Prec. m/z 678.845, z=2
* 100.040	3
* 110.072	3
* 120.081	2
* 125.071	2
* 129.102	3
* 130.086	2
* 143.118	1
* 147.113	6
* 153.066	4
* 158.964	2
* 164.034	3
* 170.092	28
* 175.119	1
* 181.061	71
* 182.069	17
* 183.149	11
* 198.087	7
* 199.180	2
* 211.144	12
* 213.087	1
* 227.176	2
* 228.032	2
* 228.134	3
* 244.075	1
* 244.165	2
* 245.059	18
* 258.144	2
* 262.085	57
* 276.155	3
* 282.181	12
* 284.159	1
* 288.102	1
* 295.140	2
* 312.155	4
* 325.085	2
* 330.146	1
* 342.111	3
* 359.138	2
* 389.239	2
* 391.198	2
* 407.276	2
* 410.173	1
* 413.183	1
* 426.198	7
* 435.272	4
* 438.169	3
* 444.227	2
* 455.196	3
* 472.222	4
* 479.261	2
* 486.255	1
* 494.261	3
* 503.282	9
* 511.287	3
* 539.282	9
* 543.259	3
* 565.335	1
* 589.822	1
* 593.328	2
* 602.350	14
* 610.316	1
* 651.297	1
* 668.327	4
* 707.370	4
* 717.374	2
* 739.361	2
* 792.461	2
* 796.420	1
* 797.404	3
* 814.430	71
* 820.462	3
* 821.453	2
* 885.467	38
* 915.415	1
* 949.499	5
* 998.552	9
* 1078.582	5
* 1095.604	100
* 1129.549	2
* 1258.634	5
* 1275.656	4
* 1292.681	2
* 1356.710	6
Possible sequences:
1) NM[Oxidation]PLAPDVNLEK (99%)
PTMs: oxidation on M2
Theoretical neutral mass: 1355.6755 Da
Share of listed intensity explained: 68%
Protein match: Cell division cycle protein 48 homolog AF_1297 (NCAV_1715, A0A2K5ATA1)
Measured neutral mass: 1355.675 Da
Order not shown by the fragments: N1-M2
Peak annotations:
* 129.102 = y1-H2O
* 130.086 = y1-NH3
* 147.113 = y1
* 183.149 = internal-PL-CO
* 198.087 = b2-CH4SO
* 211.144 = internal-PL
* 213.087 = internal-PD
* 228.134 = internal-NL
* 244.075 = b2-H2O
* 245.059 = b2-NH3
* 258.144 = y2-H2O
* 262.085 = b2
* 276.155 = y2
* 282.181 = internal-PLA
* 295.140 = b3-CH4SO
* 312.155 = internal-PDV
* 342.111 = b3-NH3
* 359.138 = b3
* 389.239 = y3
* 426.198 = internal-PDVN
* 444.227 = a4
* 455.196 = b4-NH3
* 472.222 = b4
* 479.261 = b5-CH4SO
* 486.255 = y4-NH3
* 494.261 = internal-PLAPD
* 503.282 = y4
* 539.282 = internal-PDVNL
* 543.259 = b5
* 593.328 = internal-PLAPDV
* 602.350 = y5
* 668.327 = internal-PDVNLE
* 717.374 = y6
* 796.420 = y7-H2O
* 797.404 = y7-NH3
* 814.430 = y7
* 885.467 = y8
* 998.552 = y9
* 1078.582 = y10-NH3
* 1095.604 = y10

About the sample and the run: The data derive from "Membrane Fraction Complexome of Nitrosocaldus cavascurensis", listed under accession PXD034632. Source species: Candidatus Nitrosocaldus cavascurensis. Proteins were proteolysed with trypsin. Data were collected on Q Exactive HF. Where isotope peaks gave a fragment's charge, it was converted to its singly charged m/z.